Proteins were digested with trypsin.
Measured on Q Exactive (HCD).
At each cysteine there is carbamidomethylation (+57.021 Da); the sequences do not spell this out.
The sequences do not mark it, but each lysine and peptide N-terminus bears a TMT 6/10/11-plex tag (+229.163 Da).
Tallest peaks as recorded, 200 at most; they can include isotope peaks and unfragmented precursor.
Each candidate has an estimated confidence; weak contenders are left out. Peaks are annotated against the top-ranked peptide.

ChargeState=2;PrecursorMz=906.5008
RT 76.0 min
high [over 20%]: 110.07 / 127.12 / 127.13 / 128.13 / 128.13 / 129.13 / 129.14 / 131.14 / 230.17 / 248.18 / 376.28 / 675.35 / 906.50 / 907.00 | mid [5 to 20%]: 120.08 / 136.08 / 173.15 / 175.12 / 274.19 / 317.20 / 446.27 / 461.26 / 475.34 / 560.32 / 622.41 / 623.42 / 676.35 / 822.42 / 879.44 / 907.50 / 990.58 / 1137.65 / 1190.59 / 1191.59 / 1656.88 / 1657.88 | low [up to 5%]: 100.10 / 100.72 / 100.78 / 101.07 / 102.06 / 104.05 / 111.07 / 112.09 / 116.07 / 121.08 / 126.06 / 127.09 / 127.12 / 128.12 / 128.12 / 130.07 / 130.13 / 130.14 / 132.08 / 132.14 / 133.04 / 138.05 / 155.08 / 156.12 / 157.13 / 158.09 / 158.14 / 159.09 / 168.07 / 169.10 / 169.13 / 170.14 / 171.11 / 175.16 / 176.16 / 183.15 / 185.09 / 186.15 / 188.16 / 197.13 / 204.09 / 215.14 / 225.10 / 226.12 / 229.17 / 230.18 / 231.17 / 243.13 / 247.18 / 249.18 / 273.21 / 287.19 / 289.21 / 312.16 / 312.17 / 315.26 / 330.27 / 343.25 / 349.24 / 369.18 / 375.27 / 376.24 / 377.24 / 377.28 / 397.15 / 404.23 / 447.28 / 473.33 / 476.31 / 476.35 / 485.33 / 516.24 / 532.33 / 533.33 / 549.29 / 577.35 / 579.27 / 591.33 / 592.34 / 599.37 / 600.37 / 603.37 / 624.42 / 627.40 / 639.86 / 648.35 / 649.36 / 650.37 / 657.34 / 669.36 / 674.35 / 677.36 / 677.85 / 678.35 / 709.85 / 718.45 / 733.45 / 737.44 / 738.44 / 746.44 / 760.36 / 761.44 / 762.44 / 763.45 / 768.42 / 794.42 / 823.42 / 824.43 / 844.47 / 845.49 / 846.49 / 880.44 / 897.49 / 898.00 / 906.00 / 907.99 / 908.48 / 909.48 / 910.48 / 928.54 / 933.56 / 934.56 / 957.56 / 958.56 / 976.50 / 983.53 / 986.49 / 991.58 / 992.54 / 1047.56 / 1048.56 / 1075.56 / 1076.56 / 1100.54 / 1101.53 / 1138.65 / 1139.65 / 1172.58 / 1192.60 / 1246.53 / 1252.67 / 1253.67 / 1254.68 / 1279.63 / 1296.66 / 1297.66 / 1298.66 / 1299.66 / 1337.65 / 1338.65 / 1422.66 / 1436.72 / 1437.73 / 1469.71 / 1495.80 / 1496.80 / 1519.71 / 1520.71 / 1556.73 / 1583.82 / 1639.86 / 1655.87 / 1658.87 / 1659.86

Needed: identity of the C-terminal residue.
K = lysine.

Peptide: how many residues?
It has 13 residues.

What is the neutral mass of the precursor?
1810.987 Da, obtained as 2 × (m/z − 1.00728).

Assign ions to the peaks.
- reporter ion, 127.13
- reporter ion, 127.12
- reporter ion, 128.13
- reporter ion, 128.13
- cleaved tag, 230.17
- prec++, 906.50
- reporter ion, 131.14
- prec++ isotope, 907.00
- reporter ion, 129.14
- reporter ion, 129.13
- y1, 376.28
- b5, 675.35
- y3, 622.41
- immonium F, 120.08
- prec++ 2nd isotope, 907.50
- b10, 1190.59
- b1, 317.20
- b4, 560.32
- b6, 822.42
- y8, 1137.65
- b5 isotope, 676.35
- b3, 461.26
- y7, 990.58
- b7, 879.44
- b10 isotope, 1191.59
- y2, 475.34
- y3 isotope, 623.42
- a4, 532.33
- y4, 737.44
- y6, 933.56
- internal-PVD, 312.16
- y1 isotope, 377.28
- cleaved tag isotope, 231.17
- y8 isotope, 1138.65
- b2, 404.23
- reporter ion, 130.13
- b6 isotope, 823.42
- a1, 289.21
- y7 isotope, 991.58
- y9, 1252.67
- b7 isotope, 880.44
- b5 2nd isotope, 677.36
- y4 isotope, 738.44
- internal-GPVD, 369.18
- prec-H2O++ isotope, 898.00
- b11, 1337.65
- prec-H2O++, 897.49
- b9, 1075.56
- y9 isotope, 1253.67
- reporter ion isotope, 132.14
- a2, 376.24
- y2 isotope, 476.35
- a9, 1047.56
- b5 3rd isotope, 678.35
- reporter ion, 127.12
- y12, 1495.80
- reporter ion, 130.14
- b12 isotope, 1437.73
- b12, 1436.72
- b8, 976.50
- y6 isotope, 934.56
- prec++ 3rd isotope, 907.99
- immonium F isotope, 121.08
- reporter ion, 128.12
- reporter ion, 128.12
- a9 isotope, 1048.56
- b9 isotope, 1076.56
- b10 2nd isotope, 1192.60
- a4 isotope, 533.33
- y12 isotope, 1496.80
- b11 isotope, 1338.65
- y8 2nd isotope, 1139.65
- b10-H2O, 1172.58
- b5-H2O, 657.34
- y3 2nd isotope, 624.42
- y9 2nd isotope, 1254.68

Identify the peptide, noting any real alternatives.
* SSGVDFGPVDFVK: near certain, 99%
Further peaks fit a co-eluting peptide: FVDGLM[+15.9949]IHSGDPVNYYVDTAVR, charge 3, m/z 905.12; its peaks: y1 175.12, y2 274.19, y4 446.27, b2 476.31, b3 591.33, b4 648.35, b5 761.44, b6 908.48, y8 986.49, y9 1100.54, y11 1296.66